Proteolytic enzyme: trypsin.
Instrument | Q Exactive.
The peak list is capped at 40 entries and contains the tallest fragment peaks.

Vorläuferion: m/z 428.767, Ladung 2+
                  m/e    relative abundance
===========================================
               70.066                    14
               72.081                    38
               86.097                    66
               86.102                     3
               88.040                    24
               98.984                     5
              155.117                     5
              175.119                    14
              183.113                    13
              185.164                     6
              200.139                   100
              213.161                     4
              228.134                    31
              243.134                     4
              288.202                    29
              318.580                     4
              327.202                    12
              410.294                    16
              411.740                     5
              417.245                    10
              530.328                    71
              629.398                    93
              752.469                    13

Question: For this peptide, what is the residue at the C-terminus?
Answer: Arginine, symbol R.

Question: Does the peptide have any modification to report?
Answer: No, there is none to report.

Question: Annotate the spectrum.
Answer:
a2	200.139
y5	629.398
y4	530.328
immonium L/I	86.097
immonium V	72.081
b2	228.134
y2	288.202
y1	175.119
b3	327.202
y3	417.245
internal LV-CO	185.164
internal LV	213.161
internal LE	243.134

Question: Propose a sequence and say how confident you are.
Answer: NLVLELR
Assignment confidence: confident, 99%

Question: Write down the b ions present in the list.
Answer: b2 and b3.

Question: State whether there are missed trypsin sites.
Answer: No, none.

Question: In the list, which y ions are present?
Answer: y1, y2, y3, y4 and y5.